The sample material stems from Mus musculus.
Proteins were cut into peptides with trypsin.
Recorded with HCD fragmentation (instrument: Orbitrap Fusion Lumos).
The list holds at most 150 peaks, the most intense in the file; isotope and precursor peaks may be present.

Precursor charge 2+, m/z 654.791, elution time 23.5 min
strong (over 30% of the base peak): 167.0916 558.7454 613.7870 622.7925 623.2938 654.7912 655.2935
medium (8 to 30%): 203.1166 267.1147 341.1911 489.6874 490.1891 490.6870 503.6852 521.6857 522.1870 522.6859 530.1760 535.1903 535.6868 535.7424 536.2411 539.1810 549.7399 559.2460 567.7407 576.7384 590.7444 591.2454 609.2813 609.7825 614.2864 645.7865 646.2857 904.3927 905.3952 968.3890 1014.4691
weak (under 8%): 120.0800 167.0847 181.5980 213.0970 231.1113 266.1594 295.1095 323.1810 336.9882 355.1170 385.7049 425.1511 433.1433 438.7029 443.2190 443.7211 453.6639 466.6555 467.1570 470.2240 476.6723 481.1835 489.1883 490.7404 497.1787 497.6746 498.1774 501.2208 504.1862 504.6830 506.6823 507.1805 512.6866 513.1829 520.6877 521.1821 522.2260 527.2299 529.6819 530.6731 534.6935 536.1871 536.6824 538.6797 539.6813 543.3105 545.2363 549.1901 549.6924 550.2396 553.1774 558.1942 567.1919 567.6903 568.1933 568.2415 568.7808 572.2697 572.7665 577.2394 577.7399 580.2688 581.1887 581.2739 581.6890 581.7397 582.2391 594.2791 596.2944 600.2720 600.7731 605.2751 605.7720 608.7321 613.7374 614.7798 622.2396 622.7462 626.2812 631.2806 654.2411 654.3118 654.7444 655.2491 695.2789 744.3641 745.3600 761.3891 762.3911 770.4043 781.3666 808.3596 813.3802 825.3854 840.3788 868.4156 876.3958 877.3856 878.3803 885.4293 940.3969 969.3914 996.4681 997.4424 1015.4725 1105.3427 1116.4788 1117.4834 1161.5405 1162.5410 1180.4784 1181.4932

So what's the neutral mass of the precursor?
Result 1307.567 Da; calc: (m/z − 1.00728) × 2.

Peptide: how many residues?
9 residues long.

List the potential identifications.
M[+15.9949]FEDRLC[+57.0215]H[+57.0215]K (confidence 90%)

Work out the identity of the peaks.
parent-CH4SO++ (622.79), parent++ (654.79), parent-CH4SO++ 13C (623.29), parent++ 13C (655.29), b7-CH4SO (904.39), b7 (968.39), b4 (539.18), parent-H2O++ (645.79), parent-H2O++ 13C (646.29), b7-CH4SO 13C (905.40), a2 (267.11), y7 (1014.47), y2 (341.19), b8++ 13C (582.24), y5 (770.40), y8++ (581.27), y2-H2O (323.18), b8++ (581.74), b5-CH4SO (631.28), y6++ (443.22), b7 13C (969.39), y3 (501.22), y7 13C (1015.47), b2-CH4SO (231.11), y8-NH3++ (572.77), b2 (295.11), y8 (1161.54), b6-CH4SO (744.36), a7 (940.40), b5 (695.28), y7-NH3 (997.44), y6 (885.43), b6 (808.36), y8 13C (1162.54), y5++ (385.70), y4-H2O (596.29), y7-H2O (996.47), y8-H2O++ (572.27), immonium F (120.08), y6++ 13C (443.72)

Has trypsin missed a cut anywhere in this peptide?
1 in total, after R5.